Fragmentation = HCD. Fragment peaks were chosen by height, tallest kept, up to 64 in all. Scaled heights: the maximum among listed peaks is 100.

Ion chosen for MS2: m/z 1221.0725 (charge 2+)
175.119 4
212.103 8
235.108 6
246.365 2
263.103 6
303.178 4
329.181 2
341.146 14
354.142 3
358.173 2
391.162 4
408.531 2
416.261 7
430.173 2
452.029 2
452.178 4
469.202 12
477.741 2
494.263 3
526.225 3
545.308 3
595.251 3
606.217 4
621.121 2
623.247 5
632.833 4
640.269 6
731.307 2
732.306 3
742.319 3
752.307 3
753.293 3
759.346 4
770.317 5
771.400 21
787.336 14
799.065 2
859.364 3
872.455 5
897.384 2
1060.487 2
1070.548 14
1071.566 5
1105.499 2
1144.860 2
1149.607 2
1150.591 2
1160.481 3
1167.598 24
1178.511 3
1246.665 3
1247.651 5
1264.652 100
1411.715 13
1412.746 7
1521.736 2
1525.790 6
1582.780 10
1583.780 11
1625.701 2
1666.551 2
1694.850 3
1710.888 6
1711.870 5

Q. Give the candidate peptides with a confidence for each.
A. DFQPNEQGNFPPPTTPEELGAR - confident, 99%

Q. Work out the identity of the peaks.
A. y12 (1264.652), y11 (1167.598), y7 (771.400), int. PNE (341.146), y10 (1070.548), y13 (1411.715), int. QPNE (469.202), y15 isotope (1583.780), y15 (1582.780), int. PN (212.103), y4 (416.261), int. PNEQGN (640.269), b2 (263.103), y14 (1525.790), a2 (235.108), y8 (872.455), y12-NH3 (1247.651), y3 (303.178), y1 (175.119), b3 (391.162), y12²⁺ (632.833), y12-H2O (1246.665), int. PPPTT (494.263), b7 (859.364), y5 (545.308), int. PNEQG (526.225), b10-NH3 (1160.481), b6 (731.307), y11-NH3 (1150.591), y11-H2O (1149.607)

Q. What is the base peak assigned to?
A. What appears at m/z 1264.652 is y12, namely the last 12 residues (PPPTTPEELGAR), charge 1+.

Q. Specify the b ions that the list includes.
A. b2, b3, b6 and b7.

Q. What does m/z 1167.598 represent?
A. It is y11 at m/z 1167.598: the last 11 residues (PPTTPEELGAR), charge 1+.